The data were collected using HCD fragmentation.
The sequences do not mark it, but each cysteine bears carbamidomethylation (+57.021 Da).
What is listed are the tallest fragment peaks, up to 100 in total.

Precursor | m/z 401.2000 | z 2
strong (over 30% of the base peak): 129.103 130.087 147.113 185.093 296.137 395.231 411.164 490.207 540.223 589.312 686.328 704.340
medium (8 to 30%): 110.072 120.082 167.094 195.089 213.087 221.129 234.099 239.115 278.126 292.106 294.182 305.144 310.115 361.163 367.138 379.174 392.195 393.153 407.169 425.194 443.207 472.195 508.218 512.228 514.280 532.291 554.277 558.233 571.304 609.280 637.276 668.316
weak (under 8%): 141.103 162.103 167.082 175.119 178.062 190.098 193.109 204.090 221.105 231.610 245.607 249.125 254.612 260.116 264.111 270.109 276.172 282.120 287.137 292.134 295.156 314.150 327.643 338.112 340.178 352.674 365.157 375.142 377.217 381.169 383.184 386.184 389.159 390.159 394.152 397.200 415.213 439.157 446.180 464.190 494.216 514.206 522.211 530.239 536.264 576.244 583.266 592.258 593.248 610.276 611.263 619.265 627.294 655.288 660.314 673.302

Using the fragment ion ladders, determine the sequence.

The precursor's neutral mass is 800.385 Da, given m/z 401.2000 and charge 2+.

y fragments, read from the C-terminus, starting with one water and one proton (19.018):
y1 147.113: +128.095 = K
y2 294.182: +147.069 = F
y3 395.231: +101.049 = T
y4 532.291: +137.060 = H
y5 589.312: +57.021 = G
y6 704.340: +115.028 = D
The last y ion falls 97.05 short of MH+, which corresponds to P

Start at 1.007 (a proton) and follow the b series from the N-terminus:
b2 213.087: +212.080 = a gap (could be D + P, in either order)
b3 270.109: +57.022 = G
b4 407.169: +137.060 = H
b5 508.218: +101.049 = T
b6 655.288: +147.070 = F
Step from the final b ion to the whole peptide (MH+ - H2O): 128.09 = K

Match: PDGHTFK, calculated mass 800.382 Da.

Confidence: 99%
Ion assignments: 704.340 y6+, 589.312 y5+, 129.103 y1-H2O+, 147.113 y1+, 130.087 y1-NH3+, 686.328 y6-H2O+, 395.231 y3+, 490.207 b5-H2O+, 411.164 internal DGHT, 185.093 a2+, 296.137 internal GHT, 213.087 b2+, 120.082 F immonium, 110.072 H immonium, 195.089 internal GH, 310.115 internal DGH, 294.182 y2+, 407.169 b4+, 379.174 a4+, 278.126 internal GHT-H2O, 571.304 y5-H2O+, 637.276 b6-H2O+, 392.195 parent-H2O++, 239.115 internal HT, 514.280 y4-H2O+, 221.129 internal TF-CO, 532.291 y4+, 167.094 internal GH-CO, 443.207 internal GHTF, 508.218 b5+, 270.109 b3+, 276.172 y2-H2O+, 245.607 b5-H2O++, 377.217 y3-H2O+, 386.184 internal HTF, 655.288 b6+, 254.612 b5++, 627.294 a6+, 221.105 internal HT-H2O, 295.156 y5++, 249.125 internal TF, 352.674 y6++, 389.159 b4-H2O+, 204.090 b4++